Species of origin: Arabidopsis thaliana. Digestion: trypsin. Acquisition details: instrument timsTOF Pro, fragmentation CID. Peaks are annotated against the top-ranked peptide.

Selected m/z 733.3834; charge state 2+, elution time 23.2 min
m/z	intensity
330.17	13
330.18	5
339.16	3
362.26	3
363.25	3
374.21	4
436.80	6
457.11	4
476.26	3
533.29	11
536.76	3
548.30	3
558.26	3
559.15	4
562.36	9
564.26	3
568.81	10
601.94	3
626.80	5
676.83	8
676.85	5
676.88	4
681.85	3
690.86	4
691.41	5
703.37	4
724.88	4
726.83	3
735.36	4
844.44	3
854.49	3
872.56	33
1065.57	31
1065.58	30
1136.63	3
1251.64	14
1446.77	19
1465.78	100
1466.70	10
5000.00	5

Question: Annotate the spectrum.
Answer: 330.17 -> b3; 562.36 -> y5; 568.81 -> y10^2+; 676.85 -> y12^2+; 691.41 -> y6; 724.88 -> p-NH3^2+; 1065.57 -> y9; 1251.64 -> y11; 1465.78 -> p

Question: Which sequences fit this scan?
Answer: LTDAPNYESLKSK [almost certain, 99%]